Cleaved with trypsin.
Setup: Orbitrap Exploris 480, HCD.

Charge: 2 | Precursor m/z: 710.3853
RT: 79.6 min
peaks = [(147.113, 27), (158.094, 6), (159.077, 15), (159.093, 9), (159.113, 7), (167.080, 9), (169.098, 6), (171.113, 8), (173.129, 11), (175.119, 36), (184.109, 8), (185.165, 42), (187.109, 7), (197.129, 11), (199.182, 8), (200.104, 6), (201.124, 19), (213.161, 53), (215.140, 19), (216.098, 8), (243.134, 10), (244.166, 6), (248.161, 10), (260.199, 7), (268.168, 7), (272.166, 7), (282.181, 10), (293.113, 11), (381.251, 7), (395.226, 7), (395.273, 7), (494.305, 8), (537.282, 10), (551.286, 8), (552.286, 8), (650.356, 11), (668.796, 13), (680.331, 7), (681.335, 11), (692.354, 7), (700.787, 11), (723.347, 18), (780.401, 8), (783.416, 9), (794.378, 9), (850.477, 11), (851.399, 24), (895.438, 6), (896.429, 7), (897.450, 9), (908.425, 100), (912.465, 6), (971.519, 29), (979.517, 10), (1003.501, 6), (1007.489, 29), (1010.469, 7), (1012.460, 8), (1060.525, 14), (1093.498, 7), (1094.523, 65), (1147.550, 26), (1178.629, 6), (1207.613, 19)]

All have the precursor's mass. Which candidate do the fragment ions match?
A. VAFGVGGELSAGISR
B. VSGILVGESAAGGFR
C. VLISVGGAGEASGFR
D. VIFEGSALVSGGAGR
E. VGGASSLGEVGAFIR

The peptide is VLISVGGAGEASGFR (C).

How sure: 0.99
Peak identities:
m/z 908.425: y10
m/z 1094.523: y12
m/z 213.161: b2
m/z 185.165: a2
m/z 175.119: y1
m/z 1007.489: y11
m/z 851.399: y9
m/z 1207.613: y13
m/z 201.124: internal IS
m/z 723.347: y7
m/z 159.077: internal AS
m/z 173.129: internal IS-CO
m/z 537.282: y5
m/z 794.378: y8
m/z 216.098: internal ASG
m/z 159.113: internal SV-CO
m/z 395.273: b4-H2O
m/z 187.109: internal SV
m/z 169.098: internal SV-H2O
m/z 158.094: y1-NH3